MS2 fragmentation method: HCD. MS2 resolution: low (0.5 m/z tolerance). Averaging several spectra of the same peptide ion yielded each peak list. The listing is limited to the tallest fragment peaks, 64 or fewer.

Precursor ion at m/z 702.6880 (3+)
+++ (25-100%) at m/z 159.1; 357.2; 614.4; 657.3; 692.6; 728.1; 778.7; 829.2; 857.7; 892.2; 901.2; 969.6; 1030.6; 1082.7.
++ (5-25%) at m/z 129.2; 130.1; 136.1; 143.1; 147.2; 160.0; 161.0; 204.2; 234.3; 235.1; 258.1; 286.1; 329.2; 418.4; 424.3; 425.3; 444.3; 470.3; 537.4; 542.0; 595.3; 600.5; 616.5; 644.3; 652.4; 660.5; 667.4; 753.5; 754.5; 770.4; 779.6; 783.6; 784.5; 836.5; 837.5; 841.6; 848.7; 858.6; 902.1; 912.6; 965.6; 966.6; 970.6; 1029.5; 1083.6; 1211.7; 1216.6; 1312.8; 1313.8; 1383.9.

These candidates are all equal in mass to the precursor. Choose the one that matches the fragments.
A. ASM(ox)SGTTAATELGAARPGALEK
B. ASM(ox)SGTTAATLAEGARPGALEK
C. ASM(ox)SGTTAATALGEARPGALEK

A; ASM(ox)SGTTAATELGAARPGALEK. Match counts for b and y ions: 20 for A, 16 for B and 18 for C.

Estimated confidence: high, 99%
Explained peaks: y(1) = 147.2 | y(6) = 614.4 | y(7) = 770.4 | y(8) = 841.6 | y(9) = 912.6 | y(10) = 969.6 | y(11) = 1082.7 | y(11)(2+) = 542.0 | y(12) = 1211.7 | y(13) = 1312.8 | y(13)(2+) = 657.3 | y(14) = 1383.9 | y(14)(2+) = 692.6 | y(15)(2+) = 728.1 | y(16)(2+) = 778.7 | y(17)(2+) = 829.2 | y(18)(2+) = 857.7 | y(19)(2+) = 901.2 | b(2) = 159.1 | b(7) = 652.4 | y(1)-H2O = 129.2 | y(7)-NH3 = 753.5 | y(18)-H2O(2+) = 848.7 | y(19)-H2O(2+) = 892.2 | y(20)-H2O(2+) = 965.6 | y(10) 13C = 970.6 | y(11) 13C = 1083.6 | y(13) 13C = 1313.8